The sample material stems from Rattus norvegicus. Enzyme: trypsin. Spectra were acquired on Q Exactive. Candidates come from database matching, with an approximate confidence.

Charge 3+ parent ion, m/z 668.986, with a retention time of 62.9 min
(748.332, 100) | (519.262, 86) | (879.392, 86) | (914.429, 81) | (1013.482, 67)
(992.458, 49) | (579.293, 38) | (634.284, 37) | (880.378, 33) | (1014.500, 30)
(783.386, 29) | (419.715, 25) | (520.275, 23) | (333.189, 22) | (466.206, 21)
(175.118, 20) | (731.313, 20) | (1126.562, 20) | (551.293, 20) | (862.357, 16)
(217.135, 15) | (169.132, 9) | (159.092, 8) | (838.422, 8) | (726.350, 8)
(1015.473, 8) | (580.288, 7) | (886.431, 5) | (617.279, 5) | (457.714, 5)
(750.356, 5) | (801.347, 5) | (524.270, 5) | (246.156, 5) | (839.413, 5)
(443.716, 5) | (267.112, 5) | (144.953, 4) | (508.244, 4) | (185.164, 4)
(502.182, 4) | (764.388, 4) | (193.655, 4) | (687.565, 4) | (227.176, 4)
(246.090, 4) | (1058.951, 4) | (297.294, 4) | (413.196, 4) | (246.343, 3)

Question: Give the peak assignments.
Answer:
175.118: y1 +R
246.156: y2 +A
333.189: y3 +S
519.262: y4 +W
634.284: y5 +D
748.332: y6 +N
879.392: y7 +M
992.458: y8 +L
466.206: b4
579.293: b5 +I
726.350: b6 +F
783.386: b7 +G
914.429: b8 +M
457.714: b8(2+)
1013.482: b9 +V
1126.562: b10 +L
617.279: y5-NH3
731.313: y6-NH3
862.357: y7-NH3
551.293: a5
246.090: internal-MN
159.092: imm(W)

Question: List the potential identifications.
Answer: AQEHIFGMVLMNDWSAR, 0.99